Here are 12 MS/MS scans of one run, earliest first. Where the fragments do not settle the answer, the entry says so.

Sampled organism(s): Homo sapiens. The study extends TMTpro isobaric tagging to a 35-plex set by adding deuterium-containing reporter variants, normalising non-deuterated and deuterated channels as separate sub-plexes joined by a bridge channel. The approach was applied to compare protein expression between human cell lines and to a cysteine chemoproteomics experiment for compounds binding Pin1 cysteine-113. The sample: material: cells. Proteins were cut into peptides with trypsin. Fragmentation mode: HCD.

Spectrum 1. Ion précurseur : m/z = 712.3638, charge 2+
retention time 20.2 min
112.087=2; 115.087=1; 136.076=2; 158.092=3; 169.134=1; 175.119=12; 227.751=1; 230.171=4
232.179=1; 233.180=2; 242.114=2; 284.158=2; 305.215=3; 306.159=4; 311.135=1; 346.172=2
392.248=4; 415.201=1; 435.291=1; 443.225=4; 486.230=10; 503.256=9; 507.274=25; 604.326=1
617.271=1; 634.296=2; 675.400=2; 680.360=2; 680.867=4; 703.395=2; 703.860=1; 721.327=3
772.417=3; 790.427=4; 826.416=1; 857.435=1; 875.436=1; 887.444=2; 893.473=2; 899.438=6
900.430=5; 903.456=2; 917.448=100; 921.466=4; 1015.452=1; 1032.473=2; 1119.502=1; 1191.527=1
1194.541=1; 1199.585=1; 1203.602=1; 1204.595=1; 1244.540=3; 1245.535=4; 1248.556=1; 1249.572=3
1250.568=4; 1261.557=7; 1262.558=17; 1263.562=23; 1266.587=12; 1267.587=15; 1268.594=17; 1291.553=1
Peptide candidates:
1. [TMTpro]-SDPVSMPGSSR (confidence 0.99)
Error: +2.3 ppm | Bonds covered: 7 of 10 | Order not fixed by the main ion series: P7-S10
Ions assigned:
917.448: y9
507.274: b2
175.119: y1
486.230: y5-NH3
503.256: y5
899.438: y9-H2O
900.430: y9-NH3
921.466: b6
790.427: b5
392.248: b1
721.327: y7
772.417: b5-H2O
158.092: y1-NH3
305.215: whole tag
634.296: y6
703.395: b4
242.114: int(PGS)
112.087: Imm-R-NH3
675.400: a4
903.456: b6-H2O
1032.473: y10
893.473: a6
284.158: int(PVS)
604.326: b3
617.271: y6-NH3
415.201: int(PVSM)
1015.452: y10-NH3

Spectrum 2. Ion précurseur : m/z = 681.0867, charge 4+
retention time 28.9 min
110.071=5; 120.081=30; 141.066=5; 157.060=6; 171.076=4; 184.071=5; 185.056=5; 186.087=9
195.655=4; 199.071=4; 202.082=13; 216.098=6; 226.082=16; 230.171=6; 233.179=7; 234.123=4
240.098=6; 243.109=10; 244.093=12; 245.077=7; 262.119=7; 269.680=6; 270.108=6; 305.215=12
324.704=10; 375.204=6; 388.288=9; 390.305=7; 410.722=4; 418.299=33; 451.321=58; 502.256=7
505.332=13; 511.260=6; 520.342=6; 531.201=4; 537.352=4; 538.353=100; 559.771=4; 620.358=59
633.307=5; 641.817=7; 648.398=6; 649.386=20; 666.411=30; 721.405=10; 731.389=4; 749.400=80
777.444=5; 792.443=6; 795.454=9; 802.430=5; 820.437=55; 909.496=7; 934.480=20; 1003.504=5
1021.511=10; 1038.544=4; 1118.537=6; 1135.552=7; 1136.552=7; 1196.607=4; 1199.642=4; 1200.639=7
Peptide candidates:
1. [TMTpro]-ISDEANSNFNQGTENEQSK[TMTpro] via the M+1 peak (confidence 0.90)
Bonds covered: 15 of 18 | Order not fixed by the main ion series: F9-Q11, G12-T13
Ions assigned:
538.353: y2
749.400: b4
620.358: b3
451.321: y1
820.437: b5
418.299: b1
120.081: Imm-F
666.411: y3
934.480: b6
649.386: y3-NH3
226.082: int(EN-H2O)
505.332: b2
202.082: int(NS)
305.215: whole tag
244.093: int(EN)
243.109: int(NQ)
721.405: a4
1021.511: b7
324.704: y3-H2O²⁺
186.087: int(AN)
795.454: y4
909.496: y5
1136.552: b8 iso1
1135.552: b8
245.077: int(DE)
262.119: int(NF)
390.305: a1
511.260: y6-NH3²⁺
792.443: a5
216.098: int(QS)
520.342: y2-H2O
1118.537: b8-NH3
648.398: y3-H2O
269.680: y2²⁺
802.430: b5-H2O
777.444: y4-H2O
1003.504: b7-H2O
184.071: int(NS-H2O)
1196.607: y8
234.123: int(NF-CO)
1038.544: y6
731.389: b4-H2O

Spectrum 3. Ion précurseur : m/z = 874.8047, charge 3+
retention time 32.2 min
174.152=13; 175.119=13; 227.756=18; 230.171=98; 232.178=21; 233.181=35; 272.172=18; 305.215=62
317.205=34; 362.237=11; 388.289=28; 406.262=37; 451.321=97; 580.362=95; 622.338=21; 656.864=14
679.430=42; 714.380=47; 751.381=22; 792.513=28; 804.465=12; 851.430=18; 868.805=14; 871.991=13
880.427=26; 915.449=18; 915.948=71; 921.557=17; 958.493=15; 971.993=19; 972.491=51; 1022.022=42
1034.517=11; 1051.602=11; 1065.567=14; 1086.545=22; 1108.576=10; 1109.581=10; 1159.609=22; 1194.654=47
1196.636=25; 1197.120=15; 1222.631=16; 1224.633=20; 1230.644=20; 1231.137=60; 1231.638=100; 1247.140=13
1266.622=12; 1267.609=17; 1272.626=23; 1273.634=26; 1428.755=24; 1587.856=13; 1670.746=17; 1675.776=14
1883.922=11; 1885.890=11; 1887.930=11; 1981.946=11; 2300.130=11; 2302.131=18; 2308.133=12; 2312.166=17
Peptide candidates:
1. [TMTpro]-TSEEEK[TMTpro]N[Deamidated]GSEELVEK[TMTpro] via the M+1 peak (confidence 0.90)
Bonds covered: 11 of 14 | Order not fixed by the main ion series: S2-E3, G8-E10
Ions assigned:
451.321: y1
580.362: y2
915.948: b11²⁺ iso1
305.215: whole tag
972.491: b12²⁺ iso1
714.380: b7²⁺
1194.654: y8
679.430: y3
406.262: b1
792.513: y4
880.427: b5
751.381: b4
622.338: b3
971.993: b12²⁺
915.449: b11²⁺
921.557: y5
656.864: b6²⁺
1108.576: y14²⁺

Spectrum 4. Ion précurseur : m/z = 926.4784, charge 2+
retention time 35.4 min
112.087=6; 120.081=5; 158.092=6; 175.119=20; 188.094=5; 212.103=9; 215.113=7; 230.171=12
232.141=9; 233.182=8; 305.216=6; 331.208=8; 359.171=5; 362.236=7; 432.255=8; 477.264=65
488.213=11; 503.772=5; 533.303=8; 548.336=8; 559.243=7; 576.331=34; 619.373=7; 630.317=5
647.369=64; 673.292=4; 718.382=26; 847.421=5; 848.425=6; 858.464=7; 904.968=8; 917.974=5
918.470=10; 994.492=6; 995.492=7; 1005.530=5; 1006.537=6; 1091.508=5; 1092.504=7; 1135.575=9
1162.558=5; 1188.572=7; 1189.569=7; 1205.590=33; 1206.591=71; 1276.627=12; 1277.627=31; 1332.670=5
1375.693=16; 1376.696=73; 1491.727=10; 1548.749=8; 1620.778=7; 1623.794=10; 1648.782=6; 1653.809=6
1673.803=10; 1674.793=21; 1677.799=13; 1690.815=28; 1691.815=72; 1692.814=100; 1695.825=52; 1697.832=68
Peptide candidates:
1. [TMTpro]-GDVAPNFEANTTVGR (confidence 0.99)
Error: -1.3 ppm | Bonds covered: 12 of 14 | Termini: one end was not made by the enzyme | Order not fixed by the main ion series: P5-N6, A9-N10
Ions assigned:
477.264: b2
647.369: b4
576.331: b3
718.382: y7
175.119: y1
1375.693: y13
1276.627: y12
488.213: int(PNFE)
918.470: precursor-NH3²⁺ iso1
232.141: y2
331.208: y3
548.336: a3
533.303: y5
432.255: y4
1189.569: b9-NH3 iso1
619.373: a4
1188.572: b9-NH3
858.464: b6
362.236: b1
995.492: y9 iso1
215.113: y2-NH3
112.087: Imm-R-NH3
305.216: whole tag
158.092: y1-NH3
994.492: y9
1006.537: b7 iso1
847.421: y8
917.974: precursor-NH3²⁺
1005.530: b7
359.171: int(PNF)
120.081: Imm-F
1091.508: y10-NH3
630.317: y6-NH3
673.292: int(PNFEAN)

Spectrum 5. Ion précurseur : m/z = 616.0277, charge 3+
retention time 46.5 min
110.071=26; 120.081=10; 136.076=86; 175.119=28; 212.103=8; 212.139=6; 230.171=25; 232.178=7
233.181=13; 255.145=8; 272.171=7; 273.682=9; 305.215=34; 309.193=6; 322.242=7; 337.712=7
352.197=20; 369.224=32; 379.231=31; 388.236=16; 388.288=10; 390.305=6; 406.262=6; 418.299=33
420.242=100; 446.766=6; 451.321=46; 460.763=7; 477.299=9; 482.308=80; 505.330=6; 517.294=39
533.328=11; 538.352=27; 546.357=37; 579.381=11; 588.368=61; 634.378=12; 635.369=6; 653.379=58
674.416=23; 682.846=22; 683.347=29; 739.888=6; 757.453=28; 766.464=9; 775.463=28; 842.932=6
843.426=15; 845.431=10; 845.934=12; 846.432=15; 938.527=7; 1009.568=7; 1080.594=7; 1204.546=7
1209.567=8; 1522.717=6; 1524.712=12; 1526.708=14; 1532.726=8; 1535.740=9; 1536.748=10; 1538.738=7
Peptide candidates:
1. [TMTpro]-LQQTYAALN[Deamidated]SK[TMTpro] (confidence 0.90)
Error: +6.5 ppm | Bonds covered: 10 of 10 | Order not fixed by the main ion series: none
Ions assigned:
136.076: Imm-Y
653.379: y3
451.321: y1
546.357: b2
305.215: whole tag
418.299: b1
757.453: b4-H2O
775.463: b4
538.352: y2
674.416: b3
766.464: y4
1080.594: b7
1009.568: b6
938.527: b5
390.305: a1
635.369: y3-H2O

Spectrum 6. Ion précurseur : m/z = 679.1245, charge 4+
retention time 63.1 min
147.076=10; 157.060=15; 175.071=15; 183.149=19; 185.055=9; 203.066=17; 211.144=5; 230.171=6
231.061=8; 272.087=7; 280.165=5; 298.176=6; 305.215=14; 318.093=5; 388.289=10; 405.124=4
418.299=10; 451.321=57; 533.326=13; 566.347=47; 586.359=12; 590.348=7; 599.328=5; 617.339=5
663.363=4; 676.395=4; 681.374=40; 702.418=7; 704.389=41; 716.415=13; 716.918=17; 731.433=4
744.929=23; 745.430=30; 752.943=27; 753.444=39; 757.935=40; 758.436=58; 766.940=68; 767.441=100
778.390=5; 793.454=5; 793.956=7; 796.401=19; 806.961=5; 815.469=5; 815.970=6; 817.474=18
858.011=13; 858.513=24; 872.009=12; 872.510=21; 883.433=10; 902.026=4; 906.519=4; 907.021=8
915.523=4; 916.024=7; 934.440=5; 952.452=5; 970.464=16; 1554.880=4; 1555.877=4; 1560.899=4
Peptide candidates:
1. [TMTpro]-IDGNLVVRPYTPISSDDDK[TMTpro] via the M+1 peak (confidence 0.99)
Bonds covered: 15 of 18 | Order not fixed by the main ion series: V6-R8, P9-Y10
Ions assigned:
767.441: b11²⁺ iso1
766.940: b11²⁺
758.436: b11-H2O²⁺ iso1
451.321: y1
566.347: y2
704.389: b4
681.374: y3
757.935: b11-H2O²⁺
872.510: b13²⁺ iso1
796.401: y4
183.149: int(PI-CO)
817.474: b5
716.918: b10²⁺ iso1
203.066: int(SD)
970.464: y6
157.060: int(SS-H2O)
175.071: int(SS)
305.215: whole tag
716.415: b10²⁺
533.326: b2
872.009: b13²⁺
586.359: b8²⁺
147.076: int(SS-CO)
418.299: b1
883.433: y5
185.055: int(SD-H2O)
231.061: int(DD)
907.021: b14-NH3²⁺
916.024: b14²⁺ iso1
590.348: b3
815.970: b12²⁺ iso1
298.176: int(PIS)
952.452: y6-H2O
778.390: y4-H2O
211.144: int(PI)
280.165: int(PIS-H2O)
318.093: int(SDD)
815.469: b12²⁺
806.961: b12-NH3²⁺
663.363: y3-H2O
405.124: int(SSDD)
915.523: b14²⁺
906.519: b14-H2O²⁺
676.395: a4

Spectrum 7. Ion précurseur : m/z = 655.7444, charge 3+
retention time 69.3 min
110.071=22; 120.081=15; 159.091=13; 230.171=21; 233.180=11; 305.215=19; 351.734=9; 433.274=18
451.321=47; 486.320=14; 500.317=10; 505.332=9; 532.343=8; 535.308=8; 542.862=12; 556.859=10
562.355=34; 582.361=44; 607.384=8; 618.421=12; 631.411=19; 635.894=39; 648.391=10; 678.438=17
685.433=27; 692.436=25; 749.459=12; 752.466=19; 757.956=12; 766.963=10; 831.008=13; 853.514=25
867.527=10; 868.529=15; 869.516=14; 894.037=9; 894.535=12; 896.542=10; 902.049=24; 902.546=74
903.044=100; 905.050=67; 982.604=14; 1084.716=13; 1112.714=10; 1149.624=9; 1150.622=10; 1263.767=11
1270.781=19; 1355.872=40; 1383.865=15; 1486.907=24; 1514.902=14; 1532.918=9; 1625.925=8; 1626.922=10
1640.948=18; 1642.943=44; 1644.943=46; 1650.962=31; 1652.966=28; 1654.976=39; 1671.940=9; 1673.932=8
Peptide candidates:
1. [TMTpro]-QLRPSLITGIMK[TMTpro] (confidence 0.99)
Error: +0.6 ppm | Bonds covered: 8 of 11 | Termini: one end was not made by the enzyme | Order not fixed by the main ion series: L2-R3, P4-L6
Ions assigned:
451.321: y1
582.361: y2
1355.872: a10
635.894: b9²⁺
685.433: b3-NH3
853.514: y5
692.436: b10²⁺
1486.907: a11
752.466: y4
1270.781: b9
305.215: whole tag
433.274: b1
868.529: b5-H2O
1383.865: b10
982.604: b6-NH3
1514.902: b11
869.516: b5-NH3
1084.716: a7
757.956: b11²⁺
1263.767: y9
1112.714: b7
556.859: b7²⁺
500.317: b6²⁺
351.734: b3²⁺
607.384: b8²⁺

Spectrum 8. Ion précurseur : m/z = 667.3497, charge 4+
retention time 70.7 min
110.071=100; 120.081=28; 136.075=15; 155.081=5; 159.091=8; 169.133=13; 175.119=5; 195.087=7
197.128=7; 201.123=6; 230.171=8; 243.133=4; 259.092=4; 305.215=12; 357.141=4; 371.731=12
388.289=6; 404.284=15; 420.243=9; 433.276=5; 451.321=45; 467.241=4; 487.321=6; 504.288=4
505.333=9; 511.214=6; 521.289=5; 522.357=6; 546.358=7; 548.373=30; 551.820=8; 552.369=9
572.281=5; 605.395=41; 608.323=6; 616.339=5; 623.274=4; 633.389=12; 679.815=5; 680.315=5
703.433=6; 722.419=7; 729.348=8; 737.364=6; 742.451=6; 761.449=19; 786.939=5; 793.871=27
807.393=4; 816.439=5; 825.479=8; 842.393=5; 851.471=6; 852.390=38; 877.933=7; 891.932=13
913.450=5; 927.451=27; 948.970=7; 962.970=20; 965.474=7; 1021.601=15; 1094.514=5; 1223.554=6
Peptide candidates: none found

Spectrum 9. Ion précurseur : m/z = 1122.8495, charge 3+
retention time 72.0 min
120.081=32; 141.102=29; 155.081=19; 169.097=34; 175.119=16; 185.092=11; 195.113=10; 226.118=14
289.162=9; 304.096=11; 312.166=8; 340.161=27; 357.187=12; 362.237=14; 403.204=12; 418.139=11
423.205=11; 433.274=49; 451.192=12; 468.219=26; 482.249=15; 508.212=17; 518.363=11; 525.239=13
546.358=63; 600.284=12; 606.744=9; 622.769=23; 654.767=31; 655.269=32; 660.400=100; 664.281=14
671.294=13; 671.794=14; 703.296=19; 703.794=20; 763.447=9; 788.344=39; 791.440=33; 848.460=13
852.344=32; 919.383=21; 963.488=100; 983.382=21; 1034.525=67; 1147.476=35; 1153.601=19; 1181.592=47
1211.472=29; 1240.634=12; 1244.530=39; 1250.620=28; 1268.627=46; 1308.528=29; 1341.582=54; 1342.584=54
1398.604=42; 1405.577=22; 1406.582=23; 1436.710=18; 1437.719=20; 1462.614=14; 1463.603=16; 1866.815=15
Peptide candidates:
1. [TMTpro]-GAINMGDAFSPAPAGNQGPPPMMGMNM[Oxidation]NNR via the M+1 peak (confidence 0.90)
2. [TMTpro]-GAINMGDAFSPAPAGNQGPPPMMGM[Oxidation]NMNNR via the M+1 peak (confidence 0.05)
The fragments leave the site open.
Bonds covered: 21 of 29 | Order not fixed by the main ion series: P11-A12, P13-Q17, P21-M22, G24-M25, N26-M27
Ions assigned under the best match:
963.488: b7
660.400: b4
1034.525: b8
546.358: b3
1342.584: y12-CH4SO iso1
1341.582: y12-CH4SO
433.274: b2
1181.592: b9
1268.627: b10
1398.604: y13-CH4SO
788.344: y7-CH4SO
1244.530: y11-CH4SO
1147.476: y10-CH4SO
169.097: int(PA)
791.440: b5
852.344: y7
120.081: Imm-F
655.269: y11²⁺ iso1
654.767: y11²⁺
1308.528: y11
141.102: int(PA-CO)
1211.472: y10
1250.620: b10-H2O
340.161: int(PAGN)
468.219: int(PAGNQ)
1406.582: y12 iso1
622.769: y11-CH4SO²⁺
1405.577: y12
983.382: y8
919.383: y8-CH4SO
703.794: y12²⁺ iso1
1437.719: b12 iso1
703.296: y12²⁺
1153.601: a9
155.081: int(GP)
1436.710: b12
175.119: y1
362.237: b1
664.281: y5
1462.614: y13
226.118: int(PAG)
671.794: y12-CH4SO²⁺ iso1
671.294: y12-CH4SO²⁺
525.239: int(PAGNQG)
848.460: b6
1240.634: a10
600.284: y5-CH4SO
403.204: y3
304.096: int(MGD)
185.092: int(SP)
418.139: int(NMGD)
518.363: a3
423.205: int(PPPM)
195.113: int(PP)
763.447: a5
289.162: y2

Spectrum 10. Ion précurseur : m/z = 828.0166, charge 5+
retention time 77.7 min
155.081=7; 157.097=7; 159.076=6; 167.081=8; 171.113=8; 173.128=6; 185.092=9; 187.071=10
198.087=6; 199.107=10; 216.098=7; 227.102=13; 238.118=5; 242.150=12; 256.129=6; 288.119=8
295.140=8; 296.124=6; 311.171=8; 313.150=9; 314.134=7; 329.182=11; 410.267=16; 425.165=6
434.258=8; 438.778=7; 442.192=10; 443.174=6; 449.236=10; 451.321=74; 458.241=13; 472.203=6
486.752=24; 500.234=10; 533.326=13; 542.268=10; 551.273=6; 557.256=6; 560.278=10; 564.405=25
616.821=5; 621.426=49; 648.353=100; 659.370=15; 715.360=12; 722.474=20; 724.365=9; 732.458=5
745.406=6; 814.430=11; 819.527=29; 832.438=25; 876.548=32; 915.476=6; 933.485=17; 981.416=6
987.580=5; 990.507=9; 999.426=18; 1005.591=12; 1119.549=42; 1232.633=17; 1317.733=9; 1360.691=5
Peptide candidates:
1. [TMTpro]-EVDPSTGELQSLQMPESEGPSSLDPSQEGPTGLK[TMTpro] via the M+1 peak (confidence 0.95)
Bonds covered: 18 of 33 | Order not fixed by the main ion series: S11-D24, P25-Q27
Ions assigned:
648.353: b3
451.321: y1
621.426: y3
1119.549: b8
876.548: y6
819.527: y5
564.405: y2
832.438: b5
722.474: y4
1232.633: b9
933.485: b6
410.267: y5²⁺
659.370: y10²⁺
533.326: b2
227.102: int(PE)
1005.591: y7
242.150: int(LQ)
814.430: b5-H2O
329.182: int(LQS)
500.234: int(PSSLD)
442.192: int(PSQE)
187.071: int(GE)
199.107: int(PT)
313.150: int(PSQ)
990.507: b7
1317.733: y10
185.092: int(PS)
171.113: int(GL)
311.171: int(LQS-H2O)
434.258: b1
167.081: int(PS-H2O)
295.140: int(PSQ-H2O)
288.119: int(TGE)
314.134: int(PES)
155.081: int(GP)
438.778: y6²⁺
157.097: int(PS-CO)
216.098: int(QS)
915.476: b6-H2O
472.203: int(PSTGE)
198.087: int(QS-H2O)
256.129: int(GPT)
296.124: int(PES-H2O)
745.406: b4
159.076: int(TG)
1360.691: b10
238.118: int(GPT-H2O)
987.580: y7-H2O

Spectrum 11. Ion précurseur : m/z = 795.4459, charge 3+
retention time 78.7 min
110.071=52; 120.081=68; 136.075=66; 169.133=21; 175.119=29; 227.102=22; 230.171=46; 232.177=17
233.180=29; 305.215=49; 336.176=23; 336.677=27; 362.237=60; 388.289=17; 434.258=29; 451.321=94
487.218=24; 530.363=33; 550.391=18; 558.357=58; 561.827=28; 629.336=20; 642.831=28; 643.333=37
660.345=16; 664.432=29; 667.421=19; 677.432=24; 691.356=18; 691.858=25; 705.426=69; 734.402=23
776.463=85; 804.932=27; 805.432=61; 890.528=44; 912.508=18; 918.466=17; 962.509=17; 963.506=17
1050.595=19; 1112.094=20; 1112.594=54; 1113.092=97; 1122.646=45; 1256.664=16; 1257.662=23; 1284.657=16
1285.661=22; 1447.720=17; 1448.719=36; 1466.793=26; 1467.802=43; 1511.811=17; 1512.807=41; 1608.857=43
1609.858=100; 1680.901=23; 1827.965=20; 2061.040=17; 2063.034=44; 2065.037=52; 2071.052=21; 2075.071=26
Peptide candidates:
1. [TMTpro]-GPVFAPPYEPLPENVK[TMTpro] + a sodium ion in place of a proton (+21.982 Da) (site open) (confidence 0.90)
Ions assigned:
451.321: y1
776.463: b5
705.426: b4
120.081: Imm-F
136.075: Imm-Y
362.237: b1
558.357: b3
305.215: whole tag
890.528: y5
1608.857: y11
530.363: a3
664.432: y3
804.932: y11²⁺
677.432: a4
1257.662: a9 iso1
1285.661: b9 iso1
550.391: y2
1511.811: y10
1256.664: a9
1284.657: b9

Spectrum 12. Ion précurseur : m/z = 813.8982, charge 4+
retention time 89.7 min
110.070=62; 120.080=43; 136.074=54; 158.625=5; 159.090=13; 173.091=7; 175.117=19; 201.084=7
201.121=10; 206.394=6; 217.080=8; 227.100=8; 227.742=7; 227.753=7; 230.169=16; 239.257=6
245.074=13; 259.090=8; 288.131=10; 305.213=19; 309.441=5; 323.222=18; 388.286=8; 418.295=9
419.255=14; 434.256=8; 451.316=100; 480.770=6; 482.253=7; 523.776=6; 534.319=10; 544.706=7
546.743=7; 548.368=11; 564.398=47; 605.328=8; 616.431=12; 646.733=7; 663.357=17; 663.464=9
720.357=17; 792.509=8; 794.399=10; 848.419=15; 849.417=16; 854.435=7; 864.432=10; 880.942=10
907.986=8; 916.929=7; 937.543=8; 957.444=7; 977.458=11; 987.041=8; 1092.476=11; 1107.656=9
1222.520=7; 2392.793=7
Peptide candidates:
1. [TMTpro]-NWDQEDEAEEVGTFSMASEEVLK[TMTpro] via the M+1 peak (confidence 0.90)
Bonds covered: 10 of 22 | Order not fixed by the main ion series: E7-E19
Ions assigned:
451.316: y1
564.398: y2
120.080: Imm-F
305.213: whole tag
720.357: b3
849.417: b4 iso1
848.419: b4
419.255: b1
159.090: Imm-W
977.458: b5
1092.476: b6
663.464: y3
605.328: b2
792.509: y4